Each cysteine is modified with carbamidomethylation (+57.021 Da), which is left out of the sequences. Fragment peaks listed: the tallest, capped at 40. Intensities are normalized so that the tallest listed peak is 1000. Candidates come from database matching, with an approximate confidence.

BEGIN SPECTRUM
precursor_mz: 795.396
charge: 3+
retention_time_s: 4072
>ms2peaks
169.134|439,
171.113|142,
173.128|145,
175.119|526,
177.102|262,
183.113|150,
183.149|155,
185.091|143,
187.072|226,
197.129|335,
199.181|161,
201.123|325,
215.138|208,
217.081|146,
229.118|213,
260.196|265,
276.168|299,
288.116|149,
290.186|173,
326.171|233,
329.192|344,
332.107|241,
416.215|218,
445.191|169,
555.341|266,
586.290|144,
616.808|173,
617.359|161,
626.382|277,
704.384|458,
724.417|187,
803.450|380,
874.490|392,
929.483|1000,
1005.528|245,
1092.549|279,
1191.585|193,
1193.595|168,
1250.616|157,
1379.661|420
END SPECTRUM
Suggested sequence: RLWVASTDYTGEMAVSDEILK, 0.99
Chemical formula: C105H166N26O35S
Source protein: Isoleucine--tRNA ligase (ileS, Q8XA49)
Protein positions: 626-646
Fragment assignments: internal-VA = 171.11; internal-GE = 187.07; internal-TD = 217.08; y2 = 260.20; internal-SDE = 332.11; internal-SDEI = 445.19; b4 = 555.34; b11-H2O 2+ = 616.81; b5 = 626.38; y6 = 704.38; y7 = 803.45; y8 = 874.49; b8 = 929.48; y9 = 1005.53; b9 = 1092.55; y11 = 1191.59; b10 = 1193.60; b11 = 1250.62; b12 = 1379.66

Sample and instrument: The analysed material came from Escherichia coli. Enzyme: trypsin. Run on Q Exactive, fragmented with HCD.